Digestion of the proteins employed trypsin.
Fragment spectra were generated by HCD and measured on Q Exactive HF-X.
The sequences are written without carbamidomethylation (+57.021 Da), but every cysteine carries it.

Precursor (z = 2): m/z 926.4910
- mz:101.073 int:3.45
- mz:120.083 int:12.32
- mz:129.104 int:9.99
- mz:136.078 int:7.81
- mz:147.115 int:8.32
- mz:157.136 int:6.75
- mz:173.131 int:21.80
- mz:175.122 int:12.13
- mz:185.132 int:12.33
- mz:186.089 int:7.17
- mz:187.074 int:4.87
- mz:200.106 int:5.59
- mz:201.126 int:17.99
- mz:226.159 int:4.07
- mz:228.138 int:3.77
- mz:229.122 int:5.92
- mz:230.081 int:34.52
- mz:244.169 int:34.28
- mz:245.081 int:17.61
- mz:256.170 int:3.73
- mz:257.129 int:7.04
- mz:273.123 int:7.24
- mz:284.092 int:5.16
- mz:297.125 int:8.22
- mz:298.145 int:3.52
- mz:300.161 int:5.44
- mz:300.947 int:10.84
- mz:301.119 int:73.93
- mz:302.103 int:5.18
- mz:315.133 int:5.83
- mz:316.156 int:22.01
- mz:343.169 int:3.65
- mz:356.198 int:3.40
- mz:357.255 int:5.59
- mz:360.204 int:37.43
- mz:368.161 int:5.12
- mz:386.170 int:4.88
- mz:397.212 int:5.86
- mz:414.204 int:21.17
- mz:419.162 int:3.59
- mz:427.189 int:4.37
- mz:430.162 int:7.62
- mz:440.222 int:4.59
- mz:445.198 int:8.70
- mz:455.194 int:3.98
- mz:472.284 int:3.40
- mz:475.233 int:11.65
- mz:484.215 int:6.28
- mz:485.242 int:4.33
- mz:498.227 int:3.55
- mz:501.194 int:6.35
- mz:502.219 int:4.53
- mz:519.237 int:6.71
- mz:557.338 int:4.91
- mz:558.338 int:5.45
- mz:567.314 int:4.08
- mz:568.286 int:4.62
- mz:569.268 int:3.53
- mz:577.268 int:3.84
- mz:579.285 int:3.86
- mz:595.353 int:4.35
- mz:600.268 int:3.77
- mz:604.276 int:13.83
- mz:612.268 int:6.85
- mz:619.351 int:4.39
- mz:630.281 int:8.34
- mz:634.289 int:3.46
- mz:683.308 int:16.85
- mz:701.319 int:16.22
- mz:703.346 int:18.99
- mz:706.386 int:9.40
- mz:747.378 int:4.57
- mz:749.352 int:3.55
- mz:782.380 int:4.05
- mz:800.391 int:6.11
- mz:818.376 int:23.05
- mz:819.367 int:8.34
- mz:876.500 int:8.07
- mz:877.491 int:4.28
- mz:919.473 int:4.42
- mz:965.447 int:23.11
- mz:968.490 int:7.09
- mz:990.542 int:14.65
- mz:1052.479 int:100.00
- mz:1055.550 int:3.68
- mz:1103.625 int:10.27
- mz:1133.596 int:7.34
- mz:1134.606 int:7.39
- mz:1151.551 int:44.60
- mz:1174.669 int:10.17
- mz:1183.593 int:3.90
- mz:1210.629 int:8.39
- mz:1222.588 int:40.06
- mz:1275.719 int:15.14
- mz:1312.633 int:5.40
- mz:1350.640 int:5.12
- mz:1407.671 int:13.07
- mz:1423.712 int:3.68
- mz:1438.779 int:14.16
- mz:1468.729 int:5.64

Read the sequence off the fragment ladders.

Precursor: m/z 926.4910; charge: 2+; neutral mass: 1850.967 Da.

The y-ion series, read from the C-terminus, with a start of 19.018 (water plus a proton):
y1 147.115: +128.097 = K
y2 244.169: +97.054 = P
y3 357.255: +113.086 = L/I
y4 472.284: +115.029 = D
y5 619.351: +147.067 = F
y6 706.386: +87.035 = S
y8 876.500: +170.114 = a gap, perhaps A + V, or G + L/I
y9 990.542: +114.042 = N
y10 1103.625: +113.083 = L/I
y11 1174.669: +71.044 = A
y12 1275.719: +101.050 = T
y13 1438.779: +163.060 = Y
Step from the final y ion to the whole peptide (MH+): 413.20 = residues not identified by this step

b series (read from the N-terminus; start 1.007, a proton):
b2 230.081: +229.074 = a gap, perhaps D + N
b3 301.119: +71.038 = A
b4 414.204: +113.085 = L/I
b5 577.268: +163.064 = Y
b7 749.352: +172.084 = a gap, perhaps A + T

Partial sequence: (229.074 Da)ALYTALN(170.114 Da)SFDLPK. Mass does not tell L from I, so L stands for either.

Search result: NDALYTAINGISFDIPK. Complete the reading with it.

- ND: calculated 229.070, observed 229.074
- GI: calculated 170.106, observed 170.114
Whole peptide: calculated 1850.941 Da, measured 1850.967.

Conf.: high
Ions assigned: 120.083 -> immonium F, 129.104 -> y1-H2O, 136.078 -> immonium Y, 147.115 -> y1, 226.159 -> y2-H2O, 230.081 -> b2, 244.169 -> y2, 273.123 -> a3, 284.092 -> b3-NH3, 300.161 -> DAL internal, 301.119 -> b3, 356.198 -> AING internal, 357.255 -> y3, 414.204 -> b4, 472.284 -> y4, 577.268 -> b5, 619.351 -> y5, 706.386 -> y6, 749.352 -> b7, 876.500 -> y8, 990.542 -> y9, 1103.625 -> y10, 1174.669 -> y11, 1275.719 -> y12, 1438.779 -> y13
Another precursor seems to contribute: SLDEGQAVSFDVEDGQR/2 at m/z 926.43, with 175.122 -> y1, 201.126 -> b2, 316.156 -> b3, 360.204 -> y3, 445.198 -> b4, 475.233 -> y4, 502.219 -> b5, 604.276 -> y5, 630.281 -> b6, 701.319 -> b7, 703.346 -> y6, 800.391 -> b8, 818.376 -> y7, 965.447 -> y8, 1052.479 -> y9, 1151.551 -> y10, 1222.588 -> y11, 1350.640 -> y12, 1407.671 -> y13